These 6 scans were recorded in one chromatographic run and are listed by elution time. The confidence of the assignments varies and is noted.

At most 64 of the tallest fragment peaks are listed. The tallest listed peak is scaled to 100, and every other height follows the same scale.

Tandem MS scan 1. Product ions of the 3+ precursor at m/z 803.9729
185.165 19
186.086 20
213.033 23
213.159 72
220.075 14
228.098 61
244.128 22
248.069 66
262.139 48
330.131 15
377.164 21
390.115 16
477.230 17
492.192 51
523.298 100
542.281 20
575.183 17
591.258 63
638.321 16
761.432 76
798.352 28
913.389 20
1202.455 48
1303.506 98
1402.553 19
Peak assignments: int AN at 186.086; a_2+ at 220.075; b_2+ at 248.069; y_4+ at 523.298; y_5+ at 638.321; y_6+ at 798.352; y_7+ at 913.389; y_9+ at 1202.455; y_10+ at 1303.506; y_11+ at 1402.553
Putative peptide: SC(cam)ANC(cam)GGDGQVTC(cam)EDC(cam)DGYRK via the M+1 peak
Assignment confidence: good, 90%
Not ruled out: -
Explained intensity: 44%
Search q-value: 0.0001
Protein's organism: Dreissena polymorpha
Order taken from the database: S1-C2, A3-Q10, C13-E14, G18-K21

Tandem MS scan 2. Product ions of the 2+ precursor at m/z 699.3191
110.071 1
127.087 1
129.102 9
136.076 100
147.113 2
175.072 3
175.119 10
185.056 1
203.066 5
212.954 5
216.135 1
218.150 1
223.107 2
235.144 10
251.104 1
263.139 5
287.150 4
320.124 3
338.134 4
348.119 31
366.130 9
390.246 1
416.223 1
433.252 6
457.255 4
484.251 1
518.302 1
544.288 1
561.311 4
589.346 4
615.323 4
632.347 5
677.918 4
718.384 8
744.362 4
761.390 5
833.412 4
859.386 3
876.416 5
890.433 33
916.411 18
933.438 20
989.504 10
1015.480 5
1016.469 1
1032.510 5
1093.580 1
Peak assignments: Y immonium at 136.076; a_2+ at 175.072; y_1+ at 175.119; b_2-H2O+ at 185.056; b_2+ at 203.066; int SK at 216.135; int SY-CO at 223.107; int YV-CO at 235.144; int SY at 251.104; int YV at 263.139; a_3+ at 338.134; b_3-H2O+ at 348.119; b_3+ at 366.130; y_3+ at 390.246; y_4+ at 518.302; y_5+ at 589.346; y_6-NH3+ at 744.362; y_6+ at 761.390; y_7-NH3+ at 859.386; y_7+ at 876.416; y_8-NH3+ at 916.411; y_8+ at 933.438; y_9-NH3+ at 1015.480; y_9+ at 1032.510
Putative peptide: DSYVGDD(cam)AQSKR
Assignment confidence: fair, 75%
Not ruled out: other [speculative, 25%]

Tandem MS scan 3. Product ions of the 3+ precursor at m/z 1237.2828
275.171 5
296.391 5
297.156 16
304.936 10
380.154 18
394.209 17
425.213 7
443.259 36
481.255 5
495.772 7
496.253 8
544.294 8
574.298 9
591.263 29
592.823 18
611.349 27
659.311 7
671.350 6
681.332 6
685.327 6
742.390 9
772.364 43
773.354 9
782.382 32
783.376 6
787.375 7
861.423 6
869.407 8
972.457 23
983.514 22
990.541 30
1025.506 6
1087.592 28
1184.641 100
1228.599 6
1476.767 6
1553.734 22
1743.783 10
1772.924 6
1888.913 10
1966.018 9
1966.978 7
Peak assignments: y_3+ at 275.171; int QPA at 297.156; int QPPA at 394.209; int QPAQ at 425.213; y_5+ at 443.259; y_11++ at 495.772; int PAQQA at 496.253; y_12++ at 544.294; int PPPPAN at 574.298; y_13++ at 592.823; y_7+ at 611.349; int PAQQAY at 659.311; b_7+ at 681.332; int PPQAYQ at 685.327; b_9+ at 972.457; y_20++ at 983.514; y_11+ at 990.541; y_12+ at 1087.592; y_13+ at 1184.641; b_16+ at 1743.783; y_20+ at 1966.018
Putative peptide: GQPAQQAYQPPAQSYQPPPQAYQPPPPANPAPAAGK via the M+1 peak
Assignment confidence: good, 90%
Not ruled out: -
Explained intensity: 61%
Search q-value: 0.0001
Protein's organism: Dreissena polymorpha
Order taken from the database: G1-A7, Y8-Q9, P10-Q16, P17-Q23, P26-N29, P30-A31, P32-A33, A34-K36

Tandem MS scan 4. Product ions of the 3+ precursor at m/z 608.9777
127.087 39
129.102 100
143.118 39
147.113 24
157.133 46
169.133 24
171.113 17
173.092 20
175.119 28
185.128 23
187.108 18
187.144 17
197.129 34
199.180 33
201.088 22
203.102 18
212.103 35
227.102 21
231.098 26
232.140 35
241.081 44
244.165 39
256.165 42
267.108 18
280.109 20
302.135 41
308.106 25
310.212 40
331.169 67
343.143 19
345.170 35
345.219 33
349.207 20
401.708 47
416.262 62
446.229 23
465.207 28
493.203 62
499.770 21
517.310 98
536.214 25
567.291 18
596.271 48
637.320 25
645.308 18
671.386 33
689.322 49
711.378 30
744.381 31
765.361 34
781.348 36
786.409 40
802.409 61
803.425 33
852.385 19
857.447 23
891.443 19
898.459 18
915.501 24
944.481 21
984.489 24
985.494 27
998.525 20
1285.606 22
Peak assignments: y_1+ at 175.119; y_2+ at 232.140; int DVS at 302.135; y_4+ at 416.262; y_5+ at 517.310; int C(cam)FLD at 536.214; y_6-NH3+ at 671.386; b_6+ at 765.361; y_7-NH3+ at 786.409; y_8-NH3+ at 857.447; y_9-NH3+ at 944.481
Putative peptide: TKC(cam)FLDVSADK(carb)TALGR
Assignment confidence: tentative, 40%
Not ruled out: other [tentative, 60%]

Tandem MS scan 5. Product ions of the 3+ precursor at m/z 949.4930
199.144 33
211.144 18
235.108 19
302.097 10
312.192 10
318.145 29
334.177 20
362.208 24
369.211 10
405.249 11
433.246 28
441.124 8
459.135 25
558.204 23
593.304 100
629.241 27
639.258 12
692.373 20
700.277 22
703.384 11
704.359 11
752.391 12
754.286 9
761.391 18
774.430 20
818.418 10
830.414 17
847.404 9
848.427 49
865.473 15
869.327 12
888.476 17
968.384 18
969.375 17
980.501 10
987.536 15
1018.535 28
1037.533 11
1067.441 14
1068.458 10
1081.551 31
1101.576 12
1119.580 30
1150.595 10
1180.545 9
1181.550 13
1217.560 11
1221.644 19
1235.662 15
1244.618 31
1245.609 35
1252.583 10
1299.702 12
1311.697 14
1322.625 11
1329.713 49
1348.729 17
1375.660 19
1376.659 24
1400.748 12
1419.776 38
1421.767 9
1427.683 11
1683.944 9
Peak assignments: b_2+ at 199.144; int PIT at 312.192; int VYA at 334.177; b_3+ at 362.208; int PITG at 369.211; a_4+ at 405.249; b_4+ at 433.246; y_5+ at 593.304; y_6+ at 692.373; y_7-H3PO4+ at 761.391; y_8-H3PO4+ at 848.427; y_10-H3PO4+ at 1018.535; y_11-H3PO4+ at 1119.580; y_11+ at 1217.560; b_12+ at 1235.662; y_13-H3PO4+ at 1329.713; b_13+ at 1348.729; y_14-H3PO4+ at 1400.748; b_14+ at 1419.776; y_13+ at 1427.683; y_17-H3PO4+ at 1683.944
Putative peptide: VVYAVNPNAHGLLAPITGISS(ph)VPSFSR
Assignment confidence: good, 95%
Not ruled out: VVYAVNPNAHGLLAPITGIS(ph)SVPSFSR [speculative, 5%]
The doubt is over which residue is modified.
Mass error: +1.5 ppm
Explained intensity: 44%
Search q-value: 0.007
Protein's organism: Dreissena polymorpha
Order taken from the database: V5-L12, P15-I16, T17-S21, P23-R27

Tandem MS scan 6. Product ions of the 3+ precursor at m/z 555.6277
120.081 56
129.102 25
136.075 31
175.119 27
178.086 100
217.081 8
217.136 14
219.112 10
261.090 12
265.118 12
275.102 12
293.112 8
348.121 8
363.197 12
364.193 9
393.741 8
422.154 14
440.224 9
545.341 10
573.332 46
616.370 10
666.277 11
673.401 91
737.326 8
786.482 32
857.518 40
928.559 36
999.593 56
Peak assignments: Y immonium at 136.075; y_1+ at 175.119; a_1+ at 178.086; int SE at 217.081; int EM at 261.090; a_2+ at 265.118; b_2-H2O+ at 275.102; b_2+ at 293.112; int SEM at 348.121; y_7++ at 393.741; b_3+ at 422.154; y_4+ at 545.341; y_5+ at 616.370; b_5+ at 666.277; y_6+ at 673.401; b_6+ at 737.326; y_7+ at 786.482; y_8+ at 857.518; y_9+ at 928.559; y_10+ at 999.593
Putative peptide: (ac)-YSEMIAAALGALKER
Assignment confidence: good, 85%
Not ruled out: other [speculative, 15%]
Mass error: +0.6 ppm
Explained intensity: 75%
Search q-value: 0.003
Order taken from the database: Y1-S2, M4-I5, L12-E14

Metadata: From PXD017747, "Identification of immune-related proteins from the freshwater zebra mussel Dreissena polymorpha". The sample analysed here came from Dreissena polymorpha. The proteins had been digested by trypsin. Instrument for these spectra: Q Exactive HF.